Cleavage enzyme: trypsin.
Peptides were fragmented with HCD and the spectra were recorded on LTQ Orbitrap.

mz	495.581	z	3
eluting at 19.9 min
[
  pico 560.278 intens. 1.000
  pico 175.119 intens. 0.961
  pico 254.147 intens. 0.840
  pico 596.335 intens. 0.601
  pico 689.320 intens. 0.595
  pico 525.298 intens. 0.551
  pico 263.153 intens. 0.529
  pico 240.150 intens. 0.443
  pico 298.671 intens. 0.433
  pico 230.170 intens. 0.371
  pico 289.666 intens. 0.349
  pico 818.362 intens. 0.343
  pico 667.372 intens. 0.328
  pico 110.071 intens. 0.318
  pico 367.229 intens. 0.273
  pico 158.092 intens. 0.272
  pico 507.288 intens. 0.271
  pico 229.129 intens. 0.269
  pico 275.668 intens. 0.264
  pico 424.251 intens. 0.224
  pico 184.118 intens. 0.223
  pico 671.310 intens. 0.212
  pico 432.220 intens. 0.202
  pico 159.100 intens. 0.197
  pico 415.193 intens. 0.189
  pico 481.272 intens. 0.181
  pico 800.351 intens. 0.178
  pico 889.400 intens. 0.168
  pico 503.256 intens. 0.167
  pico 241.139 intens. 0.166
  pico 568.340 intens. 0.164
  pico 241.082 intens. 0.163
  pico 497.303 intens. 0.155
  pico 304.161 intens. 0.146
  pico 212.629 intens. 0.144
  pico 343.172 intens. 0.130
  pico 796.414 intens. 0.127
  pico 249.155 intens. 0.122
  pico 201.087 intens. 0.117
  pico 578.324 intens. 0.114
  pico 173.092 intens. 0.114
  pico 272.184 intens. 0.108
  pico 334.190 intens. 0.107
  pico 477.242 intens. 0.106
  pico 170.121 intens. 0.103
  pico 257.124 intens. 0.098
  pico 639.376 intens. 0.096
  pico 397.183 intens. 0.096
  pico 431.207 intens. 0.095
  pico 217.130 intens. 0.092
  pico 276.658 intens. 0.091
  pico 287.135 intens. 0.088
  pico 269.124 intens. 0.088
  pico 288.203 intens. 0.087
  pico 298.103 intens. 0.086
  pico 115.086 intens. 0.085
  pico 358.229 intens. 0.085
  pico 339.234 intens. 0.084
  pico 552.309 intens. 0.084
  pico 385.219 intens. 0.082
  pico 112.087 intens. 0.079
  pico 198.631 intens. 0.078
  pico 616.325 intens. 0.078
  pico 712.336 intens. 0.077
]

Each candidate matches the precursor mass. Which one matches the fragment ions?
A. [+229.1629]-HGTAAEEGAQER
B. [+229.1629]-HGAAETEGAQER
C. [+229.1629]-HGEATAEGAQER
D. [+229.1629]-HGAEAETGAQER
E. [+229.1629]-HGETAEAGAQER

Final answer: A, [+229.1629]-HGTAAEEGAQER. b and y ions that find a matching peak: 19 for A, 11 for B, 12 for C, 10 for D and 9 for E.

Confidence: firm
Matched peaks: 560.278 [y(5)], 175.119 [y(1)], 254.147 [b(3)-H2O++], 596.335 [b(4)], 689.320 [y(6)], 525.298 [b(3)], 263.153 [b(3)++], 298.671 [b(4)++], 230.170 [intact tag], 289.666 [b(4)-H2O++], 818.362 [y(7)], 667.372 [b(5)], 110.071 [Imm-H], 367.229 [b(1)], 158.092 [y(1)-NH3], 507.288 [b(3)-H2O], 424.251 [b(2)], 184.118 [b(1)++], 671.310 [y(6)-H2O], 432.220 [y(3)], 415.193 [y(3)-NH3], 800.351 [y(7)-H2O], 889.400 [y(8)], 503.256 [y(4)], 568.340 [a(4)], 497.303 [a(3)], 304.161 [y(2)], 212.629 [b(2)++], 796.414 [b(6)], 201.087 [int. AE], 578.324 [b(4)-H2O], 173.092 [int. TA], 334.190 [b(5)++], 257.124 [int. GAQ], 639.376 [a(5)], 287.135 [y(2)-NH3], 339.234 [a(1)], 112.087 [Imm-R-NH3]